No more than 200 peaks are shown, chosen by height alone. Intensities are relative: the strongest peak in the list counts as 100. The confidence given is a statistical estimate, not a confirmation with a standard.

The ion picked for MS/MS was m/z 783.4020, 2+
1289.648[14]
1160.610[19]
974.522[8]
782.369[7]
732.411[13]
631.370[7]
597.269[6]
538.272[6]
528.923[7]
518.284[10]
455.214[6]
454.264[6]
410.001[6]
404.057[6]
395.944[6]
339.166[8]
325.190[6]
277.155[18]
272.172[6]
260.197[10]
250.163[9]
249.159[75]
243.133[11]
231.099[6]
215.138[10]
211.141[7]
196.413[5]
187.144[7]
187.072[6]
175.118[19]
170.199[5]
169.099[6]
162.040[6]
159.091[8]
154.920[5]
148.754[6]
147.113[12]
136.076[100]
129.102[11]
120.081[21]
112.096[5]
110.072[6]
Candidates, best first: {"YLEGEELTIEEIK": "99%"}
Modifications: none
Chemical formula: C70H112N14O26
Monoisotopic mass: 1564.7872 Da
Error: +1.4 ppm
Explained intensity: 64%
Bond coverage: 7 of 12
Order not fixed by the main ion series: Y1-L2, G4-L7
Matched peaks: 147.113 (y1); 260.197 (y2); 518.284 (y4); 631.370 (y5); 732.411 (y6); 1160.610 (y10); 1289.648 (y11); 277.155 (b2); 129.102 (y1-H2O); 249.159 (a2); 187.072 (internal EG); 187.144 (internal LT-CO); 215.138 (internal LT); 243.133 (internal LE); 136.076 (Y immonium); 250.163 (a2 isotope)

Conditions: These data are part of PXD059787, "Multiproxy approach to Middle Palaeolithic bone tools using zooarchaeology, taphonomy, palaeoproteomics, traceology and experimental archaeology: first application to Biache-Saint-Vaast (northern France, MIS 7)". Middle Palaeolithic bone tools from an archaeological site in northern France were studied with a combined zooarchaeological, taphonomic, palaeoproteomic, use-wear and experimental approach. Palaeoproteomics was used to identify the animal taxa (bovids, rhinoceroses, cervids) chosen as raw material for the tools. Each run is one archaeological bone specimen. The proteins were cleaved with trypsin. Fragment ions were generated by HCD.